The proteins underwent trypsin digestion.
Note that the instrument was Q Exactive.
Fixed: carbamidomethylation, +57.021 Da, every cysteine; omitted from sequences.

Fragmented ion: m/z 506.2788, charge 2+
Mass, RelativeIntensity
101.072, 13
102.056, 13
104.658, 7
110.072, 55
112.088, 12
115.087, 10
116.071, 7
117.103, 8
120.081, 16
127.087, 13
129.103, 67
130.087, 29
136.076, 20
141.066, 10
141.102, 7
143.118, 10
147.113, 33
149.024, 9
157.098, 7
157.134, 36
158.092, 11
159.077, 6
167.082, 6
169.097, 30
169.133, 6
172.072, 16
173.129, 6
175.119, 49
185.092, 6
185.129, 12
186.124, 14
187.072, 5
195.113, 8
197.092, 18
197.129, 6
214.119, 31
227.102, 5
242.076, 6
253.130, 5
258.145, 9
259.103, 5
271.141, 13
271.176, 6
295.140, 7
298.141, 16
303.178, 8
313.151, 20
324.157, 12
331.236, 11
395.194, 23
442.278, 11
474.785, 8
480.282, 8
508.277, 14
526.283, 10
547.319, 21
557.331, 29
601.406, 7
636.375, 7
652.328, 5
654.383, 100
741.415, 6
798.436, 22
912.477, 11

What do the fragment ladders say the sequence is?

For precursor m/z 506.2788 and charge 2+: neutral mass 1010.543 Da.

We read the y series from the C-terminus, starting from water plus a proton (19.018):
y1 147.113: +128.095 = K
y3 331.236: +184.123 = a gap (could be A + L/I, in either order)
y5 557.331: +226.095 = a gap (could be E + P, in either order)
y6 654.383: +97.052 = P
y7 741.415: +87.032 = S
y8 798.436: +57.021 = G
y9 912.477: +114.041 = N
Remainder from the last y ion to MH+: 99.07 = V

Starting from a proton (1.007), the b series reads from the N-terminus:
b2 214.119: +213.112 = a gap (could be G + R, or N + V, in either order)
b3 271.141: +57.022 = G

Result: VNGSP{226.095}{184.123}K, incomplete where a mass is shown.

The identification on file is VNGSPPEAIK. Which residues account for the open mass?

PE weighs 226.095, for the gap of 226.095.
AI weighs 184.121, for the gap of 184.123.
Total: 1010.540 Da calculated, 1010.543 Da from the precursor.

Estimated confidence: 0.99
Fragment annotation: 147.113 y1, 331.236 y3, 557.331 y5, 654.383 y6, 741.415 y7, 798.436 y8, 912.477 y9, 214.119 b2, 271.141 b3, 129.103 y1-H2O, 130.087 y1-NH3, 636.375 y6-H2O, 197.092 b2-NH3, 253.130 b3-H2O, 186.124 a2, 259.103 int(NGS), 298.141 int(PEA), 324.157 int(PPE), 395.194 int(PPEA), 508.277 int(PPEAI), 102.056 E immonium